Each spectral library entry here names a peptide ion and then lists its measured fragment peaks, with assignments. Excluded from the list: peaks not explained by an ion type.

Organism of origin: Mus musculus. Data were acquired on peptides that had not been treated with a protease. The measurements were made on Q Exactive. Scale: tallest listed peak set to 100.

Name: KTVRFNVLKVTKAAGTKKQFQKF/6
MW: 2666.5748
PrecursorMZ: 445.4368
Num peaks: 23
120.081 100 imm(F)
166.086 21 y1
230.149 10 b2
294.181 11 y2
534.321 9 p⁵⁺
618.341 14 y11-H2O²⁺
729.400 44 b6-NH3
746.424 9 b6
817.500 14 a7
828.467 30 b7-NH3
845.505 19 b7
1111.628 29 y9
1182.661 23 y10
1253.698 31 y11
1268.789 18 b11-H2O
1381.794 12 y12
1465.810 13 y13-NH3
1482.840 11 y13
1581.900 18 y14
1710.000 22 y15
2521.467 40 y22-H2O
2539.485 71 y22
2667.573 69 p
Match confidence: almost certain, 99%

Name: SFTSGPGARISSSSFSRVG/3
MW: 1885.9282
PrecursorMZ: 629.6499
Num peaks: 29
120.080 10 imm(F)
161.091 1 internal-TS-CO
171.076 2 internal-TS-H2O
189.087 1 internal-TS
207.112 31 a2
235.107 10 b2
318.144 1 b3-H2O
336.155 3 b3
405.175 1 b4-H2O
418.238 1 y4
462.198 1 b5-H2O
565.307 1 y5
627.329 1 y12²⁺
652.339 2 y6
739.374 2 y7
826.407 1 y8
913.430 2 y9
1026.519 1 y10
1182.625 2 y11
1310.674 4 y13
1390.709 3 y14-NH3
1407.730 44 y14
1447.733 4 y15-NH3
1464.751 47 y15
1533.770 5 y16-H2O
1551.783 57 y16
1634.815 12 y17-H2O
1652.830 100 y17
1781.901 4 y18-H2O
Match confidence: almost certain, 99%

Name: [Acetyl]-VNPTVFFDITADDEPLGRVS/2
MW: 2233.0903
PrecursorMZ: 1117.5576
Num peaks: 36
120.081 16 imm(F)
142.086 7 b1
171.113 4 internal-LG
181.096 14 internal-PT-H2O
199.107 7 internal-PT
212.102 5 internal-NP
256.128 18 b2
280.165 15 internal-PTV-H2O
295.140 20 internal-NPT-H2O
298.176 4 internal-PTV
313.149 3 internal-NPT
353.180 3 b3
361.220 3 y3
418.241 14 y4
436.218 76 b4-H2O
445.245 6 internal-PTVF
454.228 14 b4
535.286 82 b5-H2O
553.297 21 b5
628.376 48 y6
700.363 10 b6
707.338 9 internal-PTVFFD
739.404 5 y7-H2O
757.418 27 y7
847.430 3 b7
872.445 19 y8
981.485 3 y18-NH3²⁺
987.472 24 y9
1058.507 26 y10
1159.557 41 y11
1272.645 19 y12
1387.670 19 y13
1477.686 3 b13
1534.743 22 y14
1681.799 100 y15
1780.875 5 y16
Match confidence: almost certain, 99%

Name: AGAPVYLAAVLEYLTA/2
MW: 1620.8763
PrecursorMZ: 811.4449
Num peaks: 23
101.070 10 a2
102.055 18 imm(E)
129.065 9 b2
136.075 100 imm(Y)
173.092 15 y2-H2O
191.102 78 y2
200.102 9 b3
226.118 7 internal-GAP
360.191 21 internal-PVY
368.228 9 a5
396.222 11 b5
406.195 17 internal-LEY
449.240 9 y4-H2O
473.275 8 internal-PVYL
544.311 15 internal-PVYLA
559.289 8 b6
615.349 11 internal-PVYLAA
672.366 18 b7
743.405 20 b8
814.447 20 b9
913.503 22 b10
1026.597 9 b11
1155.635 15 b12
Match confidence: almost certain, 99%